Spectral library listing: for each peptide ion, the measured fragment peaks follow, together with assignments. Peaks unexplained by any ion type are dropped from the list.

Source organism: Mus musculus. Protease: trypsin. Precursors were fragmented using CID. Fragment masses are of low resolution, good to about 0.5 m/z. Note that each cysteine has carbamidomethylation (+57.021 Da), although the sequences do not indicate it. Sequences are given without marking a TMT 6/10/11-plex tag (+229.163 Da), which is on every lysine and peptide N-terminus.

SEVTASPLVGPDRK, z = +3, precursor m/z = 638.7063
266.8 / 776 y2++
376.3 / 286 y1
446.1 / 470 b2
545.3 / 237 b3
599.2 / 269 y9++
632.5 / 928 precursor-H2O+++
634.5 / 213 b11++
685.4 / 673 y11++
727.2 / 200 y4-NH3
734.8 / 917 y12++
786.3 / 280 b6-H2O
799.3 / 402 y13++
801.4 / 259 y5
804.2 / 351 b6
1014.3 / 1000 b8
Est. probability: 99%

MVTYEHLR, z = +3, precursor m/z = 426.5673
136.1 / 176 Imm-Y
175.2 / 211 y1
213.2 / 215 y3++
268.8 / 121 y4-H2O++
277.8 / 59 y4++
281.2 / 57 b3++
288.2 / 238 y2
353.8 / 84 b4-H2O++
359.3 / 245 y5++
361.3 / 65 b1
409.8 / 111 y6++
420.6 / 1000 precursor-H2O+++
460.2 / 301 b2
495.8 / 333 b6++
536.3 / 71 y4-H2O
543.3 / 259 b3-H2O or b7-H2O++
552.3 / 100 b7++
554.2 / 520 y4
555.3 / 67 y4 13C
561.3 / 576 b3
562.2 / 97 b3 13C
717.4 / 232 y5
724.2 / 257 b4
853.3 / 136 b5
Est. probability: 99%